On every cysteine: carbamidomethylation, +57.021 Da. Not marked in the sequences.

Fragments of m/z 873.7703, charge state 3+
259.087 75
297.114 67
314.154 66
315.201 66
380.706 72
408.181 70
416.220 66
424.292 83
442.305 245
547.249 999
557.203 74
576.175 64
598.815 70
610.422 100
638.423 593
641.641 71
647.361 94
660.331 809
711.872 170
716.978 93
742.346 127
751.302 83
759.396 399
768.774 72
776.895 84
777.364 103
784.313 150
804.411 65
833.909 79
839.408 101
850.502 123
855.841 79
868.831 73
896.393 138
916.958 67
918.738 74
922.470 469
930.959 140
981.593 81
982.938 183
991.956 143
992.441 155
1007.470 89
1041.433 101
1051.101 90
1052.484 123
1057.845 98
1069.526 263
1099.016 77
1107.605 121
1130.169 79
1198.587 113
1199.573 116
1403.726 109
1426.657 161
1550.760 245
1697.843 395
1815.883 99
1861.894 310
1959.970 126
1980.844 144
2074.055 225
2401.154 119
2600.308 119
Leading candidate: KVTLPVPDQEGQEEFYVLGEDAR (90%)
PTMs: none
Calculated monoisotopic mass: 2618.2864 Da
Bonds covered: 10 of 22
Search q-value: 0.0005
Protein: UBX domain-containing protein 6 (Ubxn6, Q99PL6)
Protein positions: 225-247
Protein's organism: Mus musculus
Precursor neutral mass: 2618.289 Da
Marked peaks:
259.087 75 none
297.114 67 none
314.154 66 none
315.201 66 none
380.706 72 none
408.181 70 none
416.220 66 none
424.292 83 b4-H2O
442.305 245 b4
547.249 999 y5
557.203 74 none
576.175 64 none
598.815 70 none
610.422 100 none
638.423 593 b6
641.641 71 none
647.361 94 none
660.331 809 y6
711.872 170 none
716.978 93 none
742.346 127 none
751.302 83 none
759.396 399 y7
768.774 72 none
776.895 84 none
777.364 103 none
784.313 150 none
804.411 65 none
833.909 79 none
839.408 101 none
850.502 123 b8
855.841 79 none
868.831 73 none
896.393 138 none
916.958 67 none
918.738 74 none
922.470 469 y8
930.959 140 b16^2
981.593 81 none
982.938 183 y17-NH3^2
991.956 143 none
992.441 155 none
1007.470 89 none
1041.433 101 none
1051.101 90 none
1052.484 123 y9-NH3
1057.845 98 none
1069.526 263 y9
1099.016 77 none
1107.605 121 b10
1130.169 79 none
1198.587 113 y10
1199.573 116 none
1403.726 109 b13-H2O
1426.657 161 none
1550.760 245 b14
1697.843 395 b15
1815.883 99 none
1861.894 310 none
1959.970 126 b17
1980.844 144 none
2074.055 225 none
2401.154 119 none
2600.308 119 none

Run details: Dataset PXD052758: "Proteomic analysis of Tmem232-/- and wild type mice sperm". The analysed material came from Mus musculus. Sample details: material: sperm from caudal epididymis; time: 8 weeks old; multiplexed genotypes: Tmem232 knockout and wild type. Digestion: trypsin. Instrument: timsTOF Pro. The software merged each recognised isotope cluster into one peak at charge 1.